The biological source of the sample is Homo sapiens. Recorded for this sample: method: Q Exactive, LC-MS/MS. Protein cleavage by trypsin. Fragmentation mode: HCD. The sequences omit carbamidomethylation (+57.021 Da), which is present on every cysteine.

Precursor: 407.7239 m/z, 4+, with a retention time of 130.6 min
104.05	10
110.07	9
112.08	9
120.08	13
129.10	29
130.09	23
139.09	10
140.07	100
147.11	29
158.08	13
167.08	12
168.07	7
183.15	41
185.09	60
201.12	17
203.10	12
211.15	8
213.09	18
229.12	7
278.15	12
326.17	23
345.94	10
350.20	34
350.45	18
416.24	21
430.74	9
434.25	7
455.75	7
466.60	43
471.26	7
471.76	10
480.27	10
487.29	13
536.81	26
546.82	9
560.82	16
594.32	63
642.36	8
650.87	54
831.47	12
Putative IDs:
1) ETPLDLQHRLFMK [99%]
Modified residues: none | Elemental formula: C73H118N20O20S | Mass error: +6.9 ppm | From protein: Chitobiosyldiphosphodolichol beta-mannosyltransferase (ALG1, Q9BT22) | Residues: 224-236 | Species: Homo sapiens | Order not fixed by the main ion series: E1-T2, H8-F11
Ion assignments:
104.05	10 [Imm-M]
110.07	9 [Imm-H]
112.08	9 [none]
120.08	13 [Imm-F]
129.10	29 [y1-H2O]
130.09	23 [y1-NH3]
139.09	10 [none]
140.07	100 [none]
147.11	29 [y1]
158.08	13 [none]
167.08	12 [none]
168.07	7 [none]
183.15	41 [internal PL-CO]
185.09	60 [none]
201.12	17 [internal LD-CO]
203.10	12 [a2]
211.15	8 [internal PL]
213.09	18 [b2-H2O]
229.12	7 [internal LD]
278.15	12 [y2]
326.17	23 [internal PLD]
345.94	10 [none]
350.20	34 [y11++++]
350.45	18 [y11++++ isotope]
416.24	21 [y6++]
430.74	9 [none]
434.25	7 [y10+++]
455.75	7 [none]
466.60	43 [y11+++]
471.26	7 [none]
471.76	10 [y7-NH3++]
480.27	10 [y7++]
487.29	13 [none]
536.81	26 [y8++]
546.82	9 [none]
560.82	16 [none]
594.32	63 [y9++]
642.36	8 [y10-NH3++]
650.87	54 [y10++]
831.47	12 [y6]